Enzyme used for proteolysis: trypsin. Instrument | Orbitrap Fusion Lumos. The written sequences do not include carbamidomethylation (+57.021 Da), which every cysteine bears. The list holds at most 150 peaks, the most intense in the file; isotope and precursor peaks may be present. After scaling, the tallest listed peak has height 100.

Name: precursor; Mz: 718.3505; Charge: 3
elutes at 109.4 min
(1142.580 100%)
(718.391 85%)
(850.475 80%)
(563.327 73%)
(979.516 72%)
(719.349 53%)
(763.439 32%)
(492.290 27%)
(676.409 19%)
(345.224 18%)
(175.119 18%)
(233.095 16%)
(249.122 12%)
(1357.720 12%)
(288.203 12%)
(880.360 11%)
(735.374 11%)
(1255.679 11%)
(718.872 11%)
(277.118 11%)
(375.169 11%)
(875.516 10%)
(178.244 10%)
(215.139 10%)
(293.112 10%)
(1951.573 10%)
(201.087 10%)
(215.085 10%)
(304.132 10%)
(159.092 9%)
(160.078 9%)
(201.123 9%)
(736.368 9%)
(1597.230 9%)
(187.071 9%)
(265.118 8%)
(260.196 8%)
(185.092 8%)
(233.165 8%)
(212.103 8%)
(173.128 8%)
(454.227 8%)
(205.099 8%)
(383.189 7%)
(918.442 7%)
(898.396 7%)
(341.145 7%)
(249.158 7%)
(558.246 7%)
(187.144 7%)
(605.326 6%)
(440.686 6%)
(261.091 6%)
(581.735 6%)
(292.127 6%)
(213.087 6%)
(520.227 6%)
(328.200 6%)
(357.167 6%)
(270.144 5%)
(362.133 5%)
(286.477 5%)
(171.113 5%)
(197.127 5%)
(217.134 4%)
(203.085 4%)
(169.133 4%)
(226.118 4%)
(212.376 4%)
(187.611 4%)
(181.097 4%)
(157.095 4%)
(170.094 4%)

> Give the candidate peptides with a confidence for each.
MTMAAYQTLYESSIAFGIR
ID confidence: 0.99

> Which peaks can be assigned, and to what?
- y10, 1142.58
- y8, 850.48
- y5, 563.33
- y9, 979.52
- y7, 763.44
- y4, 492.29
- y6, 676.41
- y3, 345.22
- y1, 175.12
- b2, 233.10
- y2, 288.20
- b8-H2O, 880.36
- y11, 1255.68
- int TMAA, 375.17
- int TL, 215.14
- int YE, 293.11
- b2-H2O, 215.09
- int TMA, 304.13
- int SI, 201.12
- int YE-CO, 265.12
- int SI-CO, 173.13
- a2, 205.10
- int TL-CO, 187.14
- int YQ, 292.13
- y3-NH3, 328.20
- int GI, 171.11
- int TL-H2O, 197.13
- int MA, 203.09

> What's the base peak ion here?
m/z 1142.580 is assigned as y10, that is, the last 10 residues (YESSIAFGIR), charge 1+.

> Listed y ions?
y1, y2, y3, y4, y5, y6, y7, y8, y9, y10 and y11.

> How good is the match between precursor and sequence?
The calculated value is m/z 718.3517, and the resulting error is -1.7 ppm.